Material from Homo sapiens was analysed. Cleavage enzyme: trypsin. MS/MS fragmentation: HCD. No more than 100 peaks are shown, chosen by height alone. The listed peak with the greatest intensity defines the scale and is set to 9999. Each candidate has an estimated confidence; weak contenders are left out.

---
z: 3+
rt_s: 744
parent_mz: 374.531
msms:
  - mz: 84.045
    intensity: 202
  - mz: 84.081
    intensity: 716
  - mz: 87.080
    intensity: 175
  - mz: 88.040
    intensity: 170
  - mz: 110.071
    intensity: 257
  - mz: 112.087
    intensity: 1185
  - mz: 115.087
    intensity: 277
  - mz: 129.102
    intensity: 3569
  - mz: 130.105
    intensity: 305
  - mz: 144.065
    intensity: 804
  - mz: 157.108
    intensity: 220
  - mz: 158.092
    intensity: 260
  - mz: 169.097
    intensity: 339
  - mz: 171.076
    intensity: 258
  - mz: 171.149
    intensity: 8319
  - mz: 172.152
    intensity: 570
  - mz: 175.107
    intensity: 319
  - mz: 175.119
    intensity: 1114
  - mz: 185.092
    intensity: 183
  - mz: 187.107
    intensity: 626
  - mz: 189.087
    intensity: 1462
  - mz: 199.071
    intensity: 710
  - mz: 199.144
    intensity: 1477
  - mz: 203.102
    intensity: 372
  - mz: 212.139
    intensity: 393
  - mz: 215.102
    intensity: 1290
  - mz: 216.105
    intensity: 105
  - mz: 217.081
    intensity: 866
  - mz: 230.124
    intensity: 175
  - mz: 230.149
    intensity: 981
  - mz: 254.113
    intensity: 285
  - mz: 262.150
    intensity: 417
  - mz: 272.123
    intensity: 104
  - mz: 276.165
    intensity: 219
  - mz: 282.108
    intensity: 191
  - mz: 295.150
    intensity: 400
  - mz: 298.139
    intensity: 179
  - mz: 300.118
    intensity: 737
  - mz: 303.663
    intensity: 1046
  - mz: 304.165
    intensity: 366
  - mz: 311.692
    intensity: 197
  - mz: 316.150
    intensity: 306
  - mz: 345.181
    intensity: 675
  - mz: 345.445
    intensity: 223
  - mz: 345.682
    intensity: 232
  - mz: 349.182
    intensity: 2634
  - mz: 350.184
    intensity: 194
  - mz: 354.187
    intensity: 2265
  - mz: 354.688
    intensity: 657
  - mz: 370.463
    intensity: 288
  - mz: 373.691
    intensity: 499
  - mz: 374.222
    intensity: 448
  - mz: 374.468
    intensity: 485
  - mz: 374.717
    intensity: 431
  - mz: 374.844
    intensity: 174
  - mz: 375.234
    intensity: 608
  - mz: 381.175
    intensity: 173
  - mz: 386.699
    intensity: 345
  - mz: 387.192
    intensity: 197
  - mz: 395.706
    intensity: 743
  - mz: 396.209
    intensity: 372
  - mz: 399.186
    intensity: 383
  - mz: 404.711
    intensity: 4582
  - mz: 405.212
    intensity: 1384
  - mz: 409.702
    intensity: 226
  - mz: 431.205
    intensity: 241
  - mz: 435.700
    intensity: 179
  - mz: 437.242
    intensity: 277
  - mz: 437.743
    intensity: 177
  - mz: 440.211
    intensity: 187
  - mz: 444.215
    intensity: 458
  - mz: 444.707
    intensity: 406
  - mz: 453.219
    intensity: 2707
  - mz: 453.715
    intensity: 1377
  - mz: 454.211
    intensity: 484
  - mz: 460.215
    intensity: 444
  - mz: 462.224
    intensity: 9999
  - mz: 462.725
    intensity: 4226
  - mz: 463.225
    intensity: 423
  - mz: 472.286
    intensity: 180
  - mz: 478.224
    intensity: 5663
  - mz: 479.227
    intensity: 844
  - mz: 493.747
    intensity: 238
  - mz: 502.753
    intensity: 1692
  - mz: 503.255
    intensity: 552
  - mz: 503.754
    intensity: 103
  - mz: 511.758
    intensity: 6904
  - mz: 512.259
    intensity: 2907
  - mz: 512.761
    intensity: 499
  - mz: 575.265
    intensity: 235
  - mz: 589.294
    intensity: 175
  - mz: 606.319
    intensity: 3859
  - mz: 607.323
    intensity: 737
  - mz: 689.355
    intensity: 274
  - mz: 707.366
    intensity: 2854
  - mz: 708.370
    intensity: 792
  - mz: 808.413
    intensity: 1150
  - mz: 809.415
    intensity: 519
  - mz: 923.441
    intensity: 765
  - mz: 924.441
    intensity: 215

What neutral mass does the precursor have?
1120.571 Da, where the mass equals 3 times (m/z − 1.00728).

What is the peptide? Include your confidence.
1) VVDTTKESSR | 0.99

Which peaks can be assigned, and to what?
* 462.224 = y8++
* 171.149 = a2
* 511.758 = y9++
* 478.224 = y4
* 404.711 = y7++
* 462.725 = y8++ iso1
* 606.319 = y5
* 512.259 = y9++ iso1
* 707.366 = y6
* 453.219 = y8-H2O++
* 349.182 = y3
* 354.187 = y6++
* 502.753 = y9-H2O++
* 199.144 = b2
* 189.087 = int DT-CO
* 405.212 = y7++ iso1
* 215.102 = int VD
* 112.087 = imm(R-NH3)
* 808.413 = y7
* 175.119 = y1
* 303.663 = y5++
* 230.149 = int TK
* 217.081 = int DT
* 479.227 = y4 iso1
* 708.370 = y6 iso1
* 923.441 = y8
* 395.706 = y7-H2O++
* 607.323 = y5 iso1
* 84.081 = imm(K-NH3)
* 199.071 = int DT-H2O
* 345.181 = y6-H2O++
* 354.688 = y6++ iso1
* 187.107 = int VD-CO
* 172.152 = a2 iso1
* 503.255 = y9-H2O++ iso1
* 809.415 = y7 iso1
* 512.761 = y9++ iso2
* 460.215 = y4-H2O
* 463.225 = y8++ iso2
* 262.150 = y2
* 295.150 = y5-NH3++
* 212.139 = int TK-H2O
* 203.102 = int TT
* 396.209 = y7-H2O++ iso1
* 304.165 = y5++ iso1
* 175.107 = int TT-CO
* 316.150 = int VDT
* 689.355 = y6-H2O
* 158.092 = y1-NH3
* 345.682 = y6-H2O++ iso1
* 157.108 = y1-H2O
* 924.441 = y8 iso1
* 84.045 = imm(E-H2O)
* 350.184 = y3 iso1
* 185.092 = int TT-H2O
* 298.139 = int VDT-H2O
* 589.294 = y5-NH3
* 88.040 = imm(D)
* 216.105 = int VD iso1
* 503.754 = y9-H2O++ iso2

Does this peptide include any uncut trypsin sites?
1 skipped, after K6.

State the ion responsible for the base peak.
m/z 462.224: y8++, the last 8 residues (DTTKESSR), charge 2+.

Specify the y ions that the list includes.
y1, y2, y3, y4, y5, y6, y7, y8 and y9.

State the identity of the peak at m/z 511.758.
Assignment for m/z 511.758: y9++, i.e. the last 9 residues (VDTTKESSR), charge 2+.